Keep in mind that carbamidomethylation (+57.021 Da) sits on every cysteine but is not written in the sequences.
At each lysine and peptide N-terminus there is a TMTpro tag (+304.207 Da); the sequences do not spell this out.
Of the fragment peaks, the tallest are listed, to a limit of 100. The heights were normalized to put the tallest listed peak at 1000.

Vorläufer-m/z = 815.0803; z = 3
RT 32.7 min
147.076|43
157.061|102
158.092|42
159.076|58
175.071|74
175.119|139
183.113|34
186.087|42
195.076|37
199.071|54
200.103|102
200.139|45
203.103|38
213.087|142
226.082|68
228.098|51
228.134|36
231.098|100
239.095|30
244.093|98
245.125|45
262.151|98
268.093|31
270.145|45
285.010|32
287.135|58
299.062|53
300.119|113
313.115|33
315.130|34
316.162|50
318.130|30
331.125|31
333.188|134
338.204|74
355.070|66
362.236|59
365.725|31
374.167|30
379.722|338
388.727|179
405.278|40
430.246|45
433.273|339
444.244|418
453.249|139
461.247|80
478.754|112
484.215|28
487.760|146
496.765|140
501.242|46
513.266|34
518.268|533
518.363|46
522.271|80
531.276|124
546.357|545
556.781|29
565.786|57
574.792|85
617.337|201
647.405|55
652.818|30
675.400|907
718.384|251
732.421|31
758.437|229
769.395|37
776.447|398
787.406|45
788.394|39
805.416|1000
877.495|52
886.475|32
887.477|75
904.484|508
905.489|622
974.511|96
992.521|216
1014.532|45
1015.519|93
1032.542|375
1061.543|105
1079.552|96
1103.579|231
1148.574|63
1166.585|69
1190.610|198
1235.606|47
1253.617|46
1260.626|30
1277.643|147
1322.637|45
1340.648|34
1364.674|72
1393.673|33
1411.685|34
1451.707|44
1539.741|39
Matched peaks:
mz,ion
175.119,y1 +R
262.151,y2 +S
333.188,y3 +A
461.247,y4 +Q
518.268,y5 +G
617.337,y6 +V
718.384,y7 +T
805.416,y8 +S
904.484,y9 +V
1032.542,y10 +Q
1103.579,y11 +A
1190.610,y12 +S
1277.643,y13 +S
1364.674,y14 +S
1451.707,y15 +S
362.236,b1 +G
433.273,b2 +A
546.357,b3 +L
675.400,b4 +E
776.447,b5 +T
905.489,b6 +E
992.521,b7 +S
1079.552,b8 +S
1166.585,b9 +S
1253.617,b10 +S
1340.648,b11 +S
1411.685,b12 +A
1539.741,b13 +Q
158.092,y1-NH3
245.125,y2-NH3
316.162,y3-NH3
501.242,y5-NH3
787.406,y8-H2O
788.394,y8-NH3
886.475,y9-H2O
1014.532,y10-H2O
1015.519,y10-NH3
1260.626,y13-NH3
758.437,b5-H2O
887.477,b6-H2O
974.511,b7-H2O
1061.543,b8-H2O
1148.574,b9-H2O
1235.606,b10-H2O
1322.637,b11-H2O
1393.673,b12-H2O
405.278,a2
518.363,a3
647.405,a4
877.495,a6
147.076,int. SS-CO
157.061,int. SS-H2O
159.076,int. SA
175.071,int. SS
186.087,int. GQ
200.103,int. AQ
200.139,int. QV-CO
203.103,int. ET-CO
213.087,int. ET-H2O
228.134,int. QV
231.098,int. ET
287.135,int. SAQ
300.119,int. TES-H2O
318.130,int. TES
374.167,int. SSAQ
Matches: {"GALETESSSSSAQVSTVGQASR": "near certain"}
PTMs: only the fixed ones | Chemical formula: C92[13C]7H168N28[15N]2O41 | Error: +1.3 ppm | Protein match: Trinucleotide repeat-containing gene 6B protein (Tnrc6b, Q8BKI2) | Protein positions: 360-381 | Neutral mass: 2442.219 Da

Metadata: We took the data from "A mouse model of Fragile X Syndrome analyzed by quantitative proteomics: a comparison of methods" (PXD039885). The sample was prepared from Mus musculus. Conditions of this sample: material: cerebellum; tmt mix: wild type and Fmr1 knockout. Digested with trypsin. Mass spectrometer: Orbitrap Eclipse. Fragmentation method: HCD.